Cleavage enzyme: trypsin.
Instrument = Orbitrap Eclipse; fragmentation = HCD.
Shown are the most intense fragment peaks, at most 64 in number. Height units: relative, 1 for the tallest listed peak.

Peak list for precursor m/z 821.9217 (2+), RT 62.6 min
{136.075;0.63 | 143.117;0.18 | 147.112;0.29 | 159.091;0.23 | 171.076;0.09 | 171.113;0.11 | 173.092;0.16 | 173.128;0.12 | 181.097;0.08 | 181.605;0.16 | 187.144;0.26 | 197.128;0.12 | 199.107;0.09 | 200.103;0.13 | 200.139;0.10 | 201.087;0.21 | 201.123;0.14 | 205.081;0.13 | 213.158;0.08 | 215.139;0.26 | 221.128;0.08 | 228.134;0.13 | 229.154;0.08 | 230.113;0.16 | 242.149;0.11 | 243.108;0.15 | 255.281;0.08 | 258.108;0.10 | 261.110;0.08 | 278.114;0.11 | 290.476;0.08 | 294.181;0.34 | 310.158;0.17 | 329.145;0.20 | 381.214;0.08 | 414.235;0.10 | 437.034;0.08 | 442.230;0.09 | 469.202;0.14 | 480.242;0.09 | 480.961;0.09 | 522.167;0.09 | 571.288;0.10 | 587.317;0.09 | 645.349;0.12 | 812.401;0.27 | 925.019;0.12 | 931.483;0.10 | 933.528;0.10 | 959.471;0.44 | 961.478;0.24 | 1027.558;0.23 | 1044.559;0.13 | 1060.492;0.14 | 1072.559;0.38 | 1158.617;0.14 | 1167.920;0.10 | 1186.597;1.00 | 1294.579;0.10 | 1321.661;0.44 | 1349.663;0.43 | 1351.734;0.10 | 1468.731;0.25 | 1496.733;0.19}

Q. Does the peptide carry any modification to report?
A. Yes, the peptide bears cyclisation to pyroglutamate on the N-terminus.

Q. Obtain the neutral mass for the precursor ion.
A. A neutral mass of 1641.829 Da follows from (m/z − 1.00728) × 2.

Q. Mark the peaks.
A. b10 = 1186.597, imm. Y = 136.075, a11 = 1321.661, b8 = 959.471, b11 = 1349.663, b9 = 1072.559, y2 = 294.181, y1 = 147.112, b7 = 812.401, a12 = 1468.731, y8 = 1027.558, b12 = 1496.733, a9 = 1044.559, y4 = 571.288, a8 = 931.483, b8²⁺ = 480.242

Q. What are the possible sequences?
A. {"[Gln->pyro-Glu]-QNSFRPVFLNYFK": 0.99}

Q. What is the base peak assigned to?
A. Peak m/z 1186.597 -> b10: the first 10 residues (QNSFRPVFLN), charge 1+.

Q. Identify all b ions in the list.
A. b7, b8, b9, b10, b11 and b12.

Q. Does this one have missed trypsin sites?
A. None were missed.

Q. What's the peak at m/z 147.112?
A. The peak at m/z 147.112 is assigned to y1, which represents the last residue (K), charge 1+.